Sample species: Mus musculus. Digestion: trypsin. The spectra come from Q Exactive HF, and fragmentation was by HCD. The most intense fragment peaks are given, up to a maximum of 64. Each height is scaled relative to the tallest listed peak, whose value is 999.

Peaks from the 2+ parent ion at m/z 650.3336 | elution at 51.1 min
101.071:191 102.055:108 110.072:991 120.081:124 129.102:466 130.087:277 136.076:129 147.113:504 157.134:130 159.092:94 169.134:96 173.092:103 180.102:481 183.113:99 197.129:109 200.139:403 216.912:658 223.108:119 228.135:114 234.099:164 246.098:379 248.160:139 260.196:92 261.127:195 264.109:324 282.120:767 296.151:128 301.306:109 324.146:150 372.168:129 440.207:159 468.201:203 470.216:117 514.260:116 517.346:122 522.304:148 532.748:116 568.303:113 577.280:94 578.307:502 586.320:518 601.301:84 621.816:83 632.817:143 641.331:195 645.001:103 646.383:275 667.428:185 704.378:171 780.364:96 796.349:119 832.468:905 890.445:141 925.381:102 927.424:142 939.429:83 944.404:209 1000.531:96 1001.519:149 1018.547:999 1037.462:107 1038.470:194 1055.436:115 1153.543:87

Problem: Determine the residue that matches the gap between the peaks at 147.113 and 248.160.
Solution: Observed 101.047, residue mass 101.048, matched to threonine (T).

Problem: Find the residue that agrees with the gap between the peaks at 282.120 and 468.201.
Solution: The spacing comes out at 186.081. That corresponds to tryptophan (W), residue mass 186.079.

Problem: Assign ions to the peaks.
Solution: {"1018.547": "y7", "110.072": "immonium H", "832.468": "y6", "282.120": "b3", "147.113": "y1", "578.307": "y8 2+", "129.102": "y1-H2O", "264.109": "b3-H2O", "130.087": "y1-NH3", "646.383": "y5", "468.201": "b4", "641.331": "precursor-H2O 2+", "440.207": "a4", "324.146": "internal HW", "1001.519": "y7-NH3", "248.160": "y2", "296.151": "internal HW-CO", "517.346": "y4", "470.216": "b7 2+", "102.055": "immonium E", "1000.531": "y7-H2O", "577.280": "b9 2+", "159.092": "immonium W", "1153.543": "b9", "621.816": "y9 2+", "939.429": "b7"}

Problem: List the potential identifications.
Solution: GSHWWERLTK (prob. 0.99)

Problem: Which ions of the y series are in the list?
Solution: y1, y2, y4, y5, y6, y7, y8 and y9.